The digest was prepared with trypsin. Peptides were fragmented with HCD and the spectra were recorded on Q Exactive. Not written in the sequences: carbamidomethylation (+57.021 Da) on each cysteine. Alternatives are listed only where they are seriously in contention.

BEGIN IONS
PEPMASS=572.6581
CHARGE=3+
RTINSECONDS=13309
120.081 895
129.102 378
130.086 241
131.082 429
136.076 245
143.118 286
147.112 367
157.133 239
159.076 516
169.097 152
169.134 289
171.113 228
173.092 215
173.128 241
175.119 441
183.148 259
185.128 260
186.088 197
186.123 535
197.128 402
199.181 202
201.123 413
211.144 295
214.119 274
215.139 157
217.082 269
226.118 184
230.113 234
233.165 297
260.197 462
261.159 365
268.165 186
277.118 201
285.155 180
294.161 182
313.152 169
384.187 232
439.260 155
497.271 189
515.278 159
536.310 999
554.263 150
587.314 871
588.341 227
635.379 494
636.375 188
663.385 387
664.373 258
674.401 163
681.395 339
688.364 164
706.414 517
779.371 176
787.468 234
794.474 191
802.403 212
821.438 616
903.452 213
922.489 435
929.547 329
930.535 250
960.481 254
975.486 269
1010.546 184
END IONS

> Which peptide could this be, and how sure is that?
#1 VPLLNGSLTDAVFELK - 0.99

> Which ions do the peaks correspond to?
120.081 -> F immonium; 129.102 -> y1-H2O; 130.086 -> y1-NH3; 147.112 -> y1; 169.134 -> a2; 197.128 -> b2; 260.197 -> y2; 285.155 -> int(LNG); 536.310 -> y4; 635.379 -> y5; 663.385 -> b7-H2O; 664.373 -> b7-NH3; 681.395 -> b7; 706.414 -> y6; 794.474 -> b8; 821.438 -> y7; 922.489 -> y8; 1010.546 -> b10

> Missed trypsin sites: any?
It has none.

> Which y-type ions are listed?
y1, y2, y4, y5, y6, y7 and y8.